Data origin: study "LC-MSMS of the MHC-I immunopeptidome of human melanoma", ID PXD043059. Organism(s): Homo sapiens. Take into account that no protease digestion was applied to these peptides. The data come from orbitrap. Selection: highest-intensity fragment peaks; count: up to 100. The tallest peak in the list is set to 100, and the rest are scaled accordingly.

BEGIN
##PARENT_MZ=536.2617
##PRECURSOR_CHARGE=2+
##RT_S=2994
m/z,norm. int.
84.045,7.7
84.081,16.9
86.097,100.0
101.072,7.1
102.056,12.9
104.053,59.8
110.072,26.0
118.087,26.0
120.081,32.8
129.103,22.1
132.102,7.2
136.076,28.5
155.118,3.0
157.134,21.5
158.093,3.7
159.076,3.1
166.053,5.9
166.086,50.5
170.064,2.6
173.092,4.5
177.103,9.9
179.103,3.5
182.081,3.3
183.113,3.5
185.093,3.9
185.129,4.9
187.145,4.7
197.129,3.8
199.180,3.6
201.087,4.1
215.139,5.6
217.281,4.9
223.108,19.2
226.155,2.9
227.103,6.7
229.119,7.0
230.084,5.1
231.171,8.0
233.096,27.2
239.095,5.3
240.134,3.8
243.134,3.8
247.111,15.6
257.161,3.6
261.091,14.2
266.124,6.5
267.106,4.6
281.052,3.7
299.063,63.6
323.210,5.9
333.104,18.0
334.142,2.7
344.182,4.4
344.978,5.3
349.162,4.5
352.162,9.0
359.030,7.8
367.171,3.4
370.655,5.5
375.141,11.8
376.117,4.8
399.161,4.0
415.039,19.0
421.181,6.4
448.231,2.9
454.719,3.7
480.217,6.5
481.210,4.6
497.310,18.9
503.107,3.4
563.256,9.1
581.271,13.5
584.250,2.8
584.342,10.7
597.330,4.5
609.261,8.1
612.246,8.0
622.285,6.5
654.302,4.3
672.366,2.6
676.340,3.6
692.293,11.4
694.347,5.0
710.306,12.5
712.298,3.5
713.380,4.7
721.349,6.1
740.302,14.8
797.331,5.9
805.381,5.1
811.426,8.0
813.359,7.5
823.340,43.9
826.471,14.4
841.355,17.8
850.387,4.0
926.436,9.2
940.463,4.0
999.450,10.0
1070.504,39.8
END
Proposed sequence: MEDVHQTLV
Confidence: high
Mods: none
Elemental formula: C45H74N12O16S
Calculated monoisotopic mass: 1070.5066 Da
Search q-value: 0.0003
Organism: Homo sapiens
Residues whose order the peaks leave open: none
Interpreted peaks: [(84.045, "E-18 immonium"), (86.097, "L/I immonium"), (101.072, "Q immonium"), (102.056, "E immonium"), (104.053, "M immonium"), (110.072, "H immonium"), (118.087, "y1"), (231.171, "y2"), (233.096, "a2"), (261.091, "b2"), (349.162, "internal HQT-18"), (352.162, "internal DVH"), (367.171, "internal HQT"), (370.655, "b6(2+)"), (376.117, "b3"), (421.181, "b7(2+)"), (584.250, "a5"), (597.330, "y5"), (612.246, "b5"), (740.302, "b6"), (811.426, "y7"), (813.359, "a7"), (823.340, "b7-18"), (841.355, "b7"), (940.463, "y8")]